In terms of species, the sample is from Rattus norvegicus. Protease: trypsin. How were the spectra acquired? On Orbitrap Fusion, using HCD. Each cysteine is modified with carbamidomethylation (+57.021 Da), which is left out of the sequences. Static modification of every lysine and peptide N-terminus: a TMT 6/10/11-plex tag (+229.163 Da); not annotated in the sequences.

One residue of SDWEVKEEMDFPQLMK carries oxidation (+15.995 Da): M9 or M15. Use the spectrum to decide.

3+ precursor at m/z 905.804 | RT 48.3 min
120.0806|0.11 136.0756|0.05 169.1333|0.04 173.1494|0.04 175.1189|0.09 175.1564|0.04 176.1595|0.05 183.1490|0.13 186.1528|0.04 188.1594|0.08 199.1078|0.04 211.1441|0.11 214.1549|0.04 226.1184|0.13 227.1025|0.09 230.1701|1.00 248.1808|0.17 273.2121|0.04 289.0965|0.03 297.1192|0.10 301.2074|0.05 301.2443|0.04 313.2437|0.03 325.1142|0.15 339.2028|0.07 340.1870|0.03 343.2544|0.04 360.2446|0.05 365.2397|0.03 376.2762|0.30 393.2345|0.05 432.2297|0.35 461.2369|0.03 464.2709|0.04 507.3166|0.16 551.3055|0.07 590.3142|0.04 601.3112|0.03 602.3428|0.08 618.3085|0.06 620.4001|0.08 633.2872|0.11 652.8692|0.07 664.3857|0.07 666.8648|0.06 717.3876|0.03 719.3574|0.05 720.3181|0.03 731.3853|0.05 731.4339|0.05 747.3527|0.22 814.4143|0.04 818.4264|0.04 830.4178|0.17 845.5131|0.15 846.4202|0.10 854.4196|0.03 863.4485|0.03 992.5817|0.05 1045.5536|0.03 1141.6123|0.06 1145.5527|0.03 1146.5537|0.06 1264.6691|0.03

It is M9, and not M15, that fits y2 at 507.3166, y3 at 620.4001 and y5 at 845.5131. M9 is the modified position, so the peptide reads SDWEVKEEM[Oxidation]DFPQLMK.

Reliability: very high
Annotated peaks: 376.2762 = y1, 507.3166 = y2, 620.4001 = y3, 845.5131 = y5, 992.5817 = y6, 432.2297 = b2, 618.3085 = b3, 747.3527 = b4, 846.4202 = b5, 602.3428 = b6²⁺, 666.8648 = b7²⁺, 731.3853 = b8²⁺, 731.4339 = y4-NH3, 590.3142 = a3, 719.3574 = a4, 818.4264 = a5, 339.2028 = internal PQL, 120.0806 = immonium F, 230.1701 = intact tag